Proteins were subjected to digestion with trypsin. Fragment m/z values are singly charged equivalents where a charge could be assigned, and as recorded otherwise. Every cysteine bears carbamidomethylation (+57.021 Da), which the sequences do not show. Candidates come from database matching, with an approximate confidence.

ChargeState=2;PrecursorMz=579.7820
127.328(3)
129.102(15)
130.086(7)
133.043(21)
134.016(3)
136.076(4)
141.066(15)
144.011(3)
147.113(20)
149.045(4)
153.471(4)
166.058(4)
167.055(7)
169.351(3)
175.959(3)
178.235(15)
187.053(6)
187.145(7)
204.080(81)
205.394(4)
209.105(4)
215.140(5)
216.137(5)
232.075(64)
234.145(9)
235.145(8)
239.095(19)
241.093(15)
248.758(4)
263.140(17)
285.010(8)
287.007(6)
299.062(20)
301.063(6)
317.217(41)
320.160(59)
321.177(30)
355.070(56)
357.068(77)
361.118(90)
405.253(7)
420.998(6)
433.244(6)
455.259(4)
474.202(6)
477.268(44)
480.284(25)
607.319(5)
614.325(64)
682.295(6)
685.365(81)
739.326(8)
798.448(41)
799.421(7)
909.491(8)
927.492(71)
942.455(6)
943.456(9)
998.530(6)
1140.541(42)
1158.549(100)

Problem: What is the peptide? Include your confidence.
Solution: CAEIAHGVSSK - 0.99

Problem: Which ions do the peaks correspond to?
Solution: y1-H2O = 129.102, y1-NH3 = 130.086, a1 = 133.043, y1 = 147.113, a2 = 204.080, internal-AH = 209.105, y2-H2O = 216.137, b2 = 232.075, y2 = 234.145, y3 = 321.177, b3 = 361.118, b4 = 474.202, y5 = 477.268, y6 = 614.325, b6 = 682.295, y7 = 685.365, b7 = 739.326, y8 = 798.448, y9 = 927.492, y10 = 998.530

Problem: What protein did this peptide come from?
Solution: Large ribosomal subunit protein eL32 (RpL32, Q962T1, Spodoptera frugiperda), residues 95 to 105; number of other genes with the same peptide: 1.

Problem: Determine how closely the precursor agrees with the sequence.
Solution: The error is -0.4 ppm, given a calculated m/z of 579.7822.

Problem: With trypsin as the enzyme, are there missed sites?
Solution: None.

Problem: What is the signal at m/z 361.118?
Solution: At m/z 361.118 the ion is b3, which denotes the first 3 residues (CAE), charge 1+.